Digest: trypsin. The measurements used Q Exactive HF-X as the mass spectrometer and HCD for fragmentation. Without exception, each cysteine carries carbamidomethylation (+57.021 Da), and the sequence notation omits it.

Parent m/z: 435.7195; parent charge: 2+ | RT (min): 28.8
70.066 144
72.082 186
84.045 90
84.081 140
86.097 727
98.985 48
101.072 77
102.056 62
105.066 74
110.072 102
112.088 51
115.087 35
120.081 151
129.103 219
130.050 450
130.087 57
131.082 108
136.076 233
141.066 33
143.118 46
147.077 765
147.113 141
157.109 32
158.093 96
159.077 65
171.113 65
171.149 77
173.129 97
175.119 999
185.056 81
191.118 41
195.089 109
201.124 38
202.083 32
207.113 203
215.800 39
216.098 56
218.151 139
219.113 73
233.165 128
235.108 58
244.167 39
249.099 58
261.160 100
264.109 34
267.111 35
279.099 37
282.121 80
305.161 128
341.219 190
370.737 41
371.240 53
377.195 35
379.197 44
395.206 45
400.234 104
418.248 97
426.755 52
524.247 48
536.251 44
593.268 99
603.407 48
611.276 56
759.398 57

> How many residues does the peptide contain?
8 residues in total.

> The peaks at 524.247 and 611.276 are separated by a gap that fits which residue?
Gap 87.029: serine (S), residue mass 87.032.

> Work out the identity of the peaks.
147.077 [y1], 86.097 [immonium L/I], 130.050 [y1-NH3], 195.089 [b2], 110.072 [immonium H], 593.268 [b6-H2O], 84.045 [immonium E-H2O], 282.121 [b3], 101.072 [immonium Q], 102.056 [immonium E], 611.276 [b6], 524.247 [b5], 395.206 [b4], 377.195 [b4-H2O], 264.109 [b3-H2O]

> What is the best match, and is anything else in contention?
GHSLESIQ (98%)

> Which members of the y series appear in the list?
y1.